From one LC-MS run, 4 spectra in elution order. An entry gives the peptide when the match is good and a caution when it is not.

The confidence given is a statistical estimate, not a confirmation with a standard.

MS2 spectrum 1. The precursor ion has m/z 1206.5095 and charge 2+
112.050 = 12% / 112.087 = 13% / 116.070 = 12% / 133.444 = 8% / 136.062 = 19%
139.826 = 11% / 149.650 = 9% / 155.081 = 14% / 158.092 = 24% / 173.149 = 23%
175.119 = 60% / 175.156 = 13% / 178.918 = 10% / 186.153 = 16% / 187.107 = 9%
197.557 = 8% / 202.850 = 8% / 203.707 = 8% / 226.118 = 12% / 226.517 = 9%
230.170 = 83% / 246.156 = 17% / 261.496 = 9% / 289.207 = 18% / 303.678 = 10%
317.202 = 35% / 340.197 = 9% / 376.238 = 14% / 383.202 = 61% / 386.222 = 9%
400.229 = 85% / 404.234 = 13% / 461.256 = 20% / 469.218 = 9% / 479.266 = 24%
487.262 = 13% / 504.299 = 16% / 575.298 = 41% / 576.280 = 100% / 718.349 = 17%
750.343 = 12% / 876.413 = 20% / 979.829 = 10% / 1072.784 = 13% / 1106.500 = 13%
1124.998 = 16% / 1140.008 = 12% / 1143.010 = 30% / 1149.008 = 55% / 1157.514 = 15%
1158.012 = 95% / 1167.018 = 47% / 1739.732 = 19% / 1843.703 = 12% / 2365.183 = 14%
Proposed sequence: [TMT6plex]-SSGNS[Phospho]SSSGSGSGSTSAGSSSPGAR
Assignment confidence: very low
Competing matches: [TMT6plex]-SSGNSS[Phospho]SSGSGSGSTSAGSSSPGAR, very low; [TMT6plex]-SSGNSSS[Phospho]SGSGSGSTSAGSSSPGAR, very low; [TMT6plex]-SSGNSSSS[Phospho]GSGSGSTSAGSSSPGAR, very low
Fragment annotation, taking the likeliest candidate: {"112.087": "imm. R-NH3", "158.092": "y1-NH3+", "175.119": "y1+", "226.118": "internal PGA", "230.170": "tag ion", "246.156": "y2+", "289.207": "a1+", "317.202": "b1+", "376.238": "a2+", "383.202": "y4-NH3+", "386.222": "b2-H2O+", "400.229": "y4+", "404.234": "b2+", "461.256": "b3+", "487.262": "y5+", "575.298": "b4+", "718.349": "y8+", "876.413": "y10+", "1157.514": "p-H3PO4++", "1739.732": "y21-H3PO4+"}

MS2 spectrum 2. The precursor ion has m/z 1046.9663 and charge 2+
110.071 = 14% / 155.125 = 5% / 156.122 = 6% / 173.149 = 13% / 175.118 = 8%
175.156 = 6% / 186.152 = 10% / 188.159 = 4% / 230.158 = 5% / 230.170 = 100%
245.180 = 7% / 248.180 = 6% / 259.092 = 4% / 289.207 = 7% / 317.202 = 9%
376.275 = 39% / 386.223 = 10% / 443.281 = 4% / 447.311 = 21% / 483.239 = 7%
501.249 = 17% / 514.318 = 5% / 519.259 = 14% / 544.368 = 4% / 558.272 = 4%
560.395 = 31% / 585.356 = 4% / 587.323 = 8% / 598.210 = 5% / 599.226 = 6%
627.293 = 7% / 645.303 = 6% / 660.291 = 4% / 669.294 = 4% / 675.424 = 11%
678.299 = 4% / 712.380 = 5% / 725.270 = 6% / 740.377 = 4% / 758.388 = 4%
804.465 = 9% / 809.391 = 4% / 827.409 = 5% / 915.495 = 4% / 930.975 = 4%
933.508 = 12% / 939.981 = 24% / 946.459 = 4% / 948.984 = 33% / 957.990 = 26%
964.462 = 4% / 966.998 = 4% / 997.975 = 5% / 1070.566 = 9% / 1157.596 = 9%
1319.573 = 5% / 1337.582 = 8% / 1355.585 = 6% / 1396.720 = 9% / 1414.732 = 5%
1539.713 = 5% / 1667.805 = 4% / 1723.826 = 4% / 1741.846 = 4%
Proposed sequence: [TMT6plex]-SS[Phospho]DGSLS[Phospho]HEEDLAK[TMT6plex]
Assignment confidence: moderate
Competing matches: [TMT6plex]-SS[Phospho]DGS[Phospho]LSHEEDLAK[TMT6plex], very low
Protein match: Liprin-alpha-1 (PPFIA1, Q13136)
Fragment annotation, taking the likeliest candidate: {"110.071": "imm. H", "230.170": "tag ion", "289.207": "a1+", "317.202": "b1+", "376.275": "y1+", "386.223": "b2-H3PO4+", "447.311": "y2+", "501.249": "b3-H3PO4+", "558.272": "b4-H3PO4+", "560.395": "y3+", "599.226": "b3+", "645.303": "b5-H3PO4+", "675.424": "y4+", "725.270": "b5-H2O+", "758.388": "b6-H3PO4+", "804.465": "y5+", "915.495": "y6-H2O+", "933.508": "y6+", "997.975": "p-H3PO4++", "1070.566": "y7+", "1396.720": "y11-H3PO4+"}

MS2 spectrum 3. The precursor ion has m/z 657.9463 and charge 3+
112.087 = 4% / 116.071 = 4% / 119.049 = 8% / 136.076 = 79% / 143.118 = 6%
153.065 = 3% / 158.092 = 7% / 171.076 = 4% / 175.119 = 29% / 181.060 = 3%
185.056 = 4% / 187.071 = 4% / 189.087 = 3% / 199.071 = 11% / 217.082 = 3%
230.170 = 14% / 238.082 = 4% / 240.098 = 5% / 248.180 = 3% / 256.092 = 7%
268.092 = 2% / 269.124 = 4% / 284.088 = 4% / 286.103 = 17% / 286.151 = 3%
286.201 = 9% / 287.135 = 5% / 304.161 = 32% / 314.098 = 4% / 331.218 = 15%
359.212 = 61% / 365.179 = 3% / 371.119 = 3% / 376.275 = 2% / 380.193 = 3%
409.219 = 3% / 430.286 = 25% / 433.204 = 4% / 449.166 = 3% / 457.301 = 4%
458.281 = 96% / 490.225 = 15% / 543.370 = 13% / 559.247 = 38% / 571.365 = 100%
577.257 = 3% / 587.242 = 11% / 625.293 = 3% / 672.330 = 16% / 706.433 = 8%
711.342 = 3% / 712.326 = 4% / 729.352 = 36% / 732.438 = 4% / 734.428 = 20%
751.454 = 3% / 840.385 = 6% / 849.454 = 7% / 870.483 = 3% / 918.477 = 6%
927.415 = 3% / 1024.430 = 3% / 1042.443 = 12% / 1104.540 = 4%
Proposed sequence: [TMT6plex]-EVLYDS[Phospho]EGLS[Phospho]GEER
Assignment confidence: very high
Competing matches: nothing close
PTMs: a TMT 6/10/11-plex tag on the N-terminus, phosphorylation on S6 and phosphorylation on S10 | Monoisotopic mass: 1970.8114 Da | Explained intensity: 78% | Protein match: Splicing factor, arginine/serine-rich 19 (SCAF1, Q9H7N4) | Order taken from the database: S6-S10
Fragment annotation: {"112.087": "imm. R-NH3", "136.076": "imm. Y", "158.092": "y1-NH3+", "175.119": "y1+", "187.071": "internal EG", "230.170": "tag ion", "286.151": "y2-H2O+", "287.135": "y2-NH3+", "304.161": "y2+", "331.218": "a1+", "359.212": "b1+", "365.179": "y7-H3PO4++", "430.286": "a2+", "433.204": "y3+", "458.281": "b2+", "490.225": "y4+", "543.370": "a3+", "559.247": "y5-H3PO4+", "571.365": "b3+", "672.330": "y6-H3PO4+", "706.433": "a4+", "729.352": "y7-H3PO4+", "734.428": "b4+", "849.454": "b5+", "918.477": "b6-H3PO4+", "1104.540": "b8-H3PO4+"}

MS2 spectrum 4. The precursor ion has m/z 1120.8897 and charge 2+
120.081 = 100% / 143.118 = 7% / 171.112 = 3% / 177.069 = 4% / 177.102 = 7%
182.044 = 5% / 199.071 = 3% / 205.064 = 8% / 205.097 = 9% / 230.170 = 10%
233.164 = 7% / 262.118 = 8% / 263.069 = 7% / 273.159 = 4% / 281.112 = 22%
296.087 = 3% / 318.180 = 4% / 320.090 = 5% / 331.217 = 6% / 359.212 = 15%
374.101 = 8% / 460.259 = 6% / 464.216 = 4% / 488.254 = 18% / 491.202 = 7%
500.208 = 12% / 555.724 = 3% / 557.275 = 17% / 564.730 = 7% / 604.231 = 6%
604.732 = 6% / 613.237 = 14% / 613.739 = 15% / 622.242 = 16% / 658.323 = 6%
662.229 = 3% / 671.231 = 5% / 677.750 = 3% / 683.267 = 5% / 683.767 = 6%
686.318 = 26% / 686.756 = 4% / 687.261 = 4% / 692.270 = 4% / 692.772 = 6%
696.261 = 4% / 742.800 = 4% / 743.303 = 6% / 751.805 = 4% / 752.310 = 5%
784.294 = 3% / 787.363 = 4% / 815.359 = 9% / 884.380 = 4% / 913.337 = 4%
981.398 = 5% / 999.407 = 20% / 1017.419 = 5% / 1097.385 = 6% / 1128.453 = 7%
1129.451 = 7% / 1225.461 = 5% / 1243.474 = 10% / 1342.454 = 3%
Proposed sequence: [TMT6plex]-EES[Phospho]EES[Phospho]DEDM[Oxidation]GFGLFD
Assignment confidence: high
Competing matches: nothing close
PTMs: a TMT 6/10/11-plex tag on the N-terminus, phosphorylation on S3, phosphorylation on S6 and oxidation on M10 | Monoisotopic mass: 2239.7632 Da | Explained intensity: 54% | Order taken from the database: S3-E4, S6-L14, F15-D16
Fragment annotation: {"120.081": "imm. F", "143.118": "internal GL-CO", "171.112": "internal GL", "177.069": "internal M[Oxidation]G-CO", "177.102": "internal GF-CO", "205.064": "internal M[Oxidation]G", "205.097": "internal GF", "230.170": "tag ion", "262.118": "internal GFG", "263.069": "internal DM[Oxidation]", "281.112": "y2+", "318.180": "internal FGL", "320.090": "internal DM[Oxidation]G", "331.217": "a1+", "359.212": "b1+", "460.259": "a2+", "488.254": "b2+", "557.275": "b3-H3PO4+", "686.318": "b4-H3PO4+", "784.294": "b4+", "815.359": "b5-H3PO4+", "913.337": "b5+", "1097.385": "b7-H3PO4+"}

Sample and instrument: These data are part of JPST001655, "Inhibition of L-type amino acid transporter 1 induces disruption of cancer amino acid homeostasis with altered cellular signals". The origin of the sample is Homo sapiens. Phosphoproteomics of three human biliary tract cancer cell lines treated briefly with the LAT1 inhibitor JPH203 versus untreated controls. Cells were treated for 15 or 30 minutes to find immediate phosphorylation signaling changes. Recorded for this sample: material: biliary tract cancer cells; strain: KKU-100; time: 15 min; extract: Fe(III)-IMAC phosphopeptide enrichment. Proteins were digested with trypsin. Tandem mass spectra were obtained on Q Exactive.